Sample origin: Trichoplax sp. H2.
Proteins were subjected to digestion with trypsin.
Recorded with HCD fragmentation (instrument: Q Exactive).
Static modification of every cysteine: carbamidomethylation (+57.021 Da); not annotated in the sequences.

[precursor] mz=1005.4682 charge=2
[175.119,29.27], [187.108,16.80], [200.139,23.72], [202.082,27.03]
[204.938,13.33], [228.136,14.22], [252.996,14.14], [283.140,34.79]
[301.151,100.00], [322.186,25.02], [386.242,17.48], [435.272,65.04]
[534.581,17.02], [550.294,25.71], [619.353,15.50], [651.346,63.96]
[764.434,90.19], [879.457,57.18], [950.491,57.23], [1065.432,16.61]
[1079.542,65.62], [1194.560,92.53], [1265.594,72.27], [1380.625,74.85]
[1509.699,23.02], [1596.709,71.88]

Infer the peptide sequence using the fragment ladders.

Taking the precursor at m/z 1005.4682 with its charge of 2+, we get a neutral mass of 2008.922 Da.

Take water plus a proton (19.018) as the start and read the y series from the C-terminus:
y1 175.119: +156.101 = R
y2 322.186: +147.067 = F
y3 435.272: +113.086 = L/I
y4 550.294: +115.022 = D
y5 651.346: +101.052 = T
y6 764.434: +113.088 = L/I
y7 879.457: +115.023 = D
y8 950.491: +71.034 = A
y9 1079.542: +129.051 = E
y10 1194.560: +115.018 = D
y11 1265.594: +71.034 = A
y12 1380.625: +115.031 = D
y14 1596.709: +216.084 = maybe D + T, or E + S; order not shown
Last y ion to MH+: 413.22 = residues left unassigned

Beginning at a proton (1.007), read the b ions from the N-terminus:
b2 187.108: +186.101 = maybe S + V; order not shown
b3 301.151: +114.043 = N

b 301.151 plus y 1596.709 differs from the neutral mass plus two protons by 113.08 = L/I

So far the sequence reads {186.101}NL{216.084}DADEADLTDLFR, with masses in place of the unread parts. Read L as L or I.

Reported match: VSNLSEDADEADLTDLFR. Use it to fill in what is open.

VS accounts for the 186.101 gap (calc. 186.100).
SE accounts for the 216.084 gap (calc. 216.075).
Peptide mass: 2008.923 Da (calculated).

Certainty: very strong
Interpreted peaks:
175.12	y1
187.11	b2
200.14	int. NL-CO
202.08	int. SN
228.14	int. NL
283.14	b3-H2O
301.15	b3
322.19	y2
435.27	y3
550.29	y4
651.35	y5
764.43	y6
879.46	y7
950.49	y8
1079.54	y9
1194.56	y10
1265.59	y11
1380.63	y12
1509.70	y13
1596.71	y14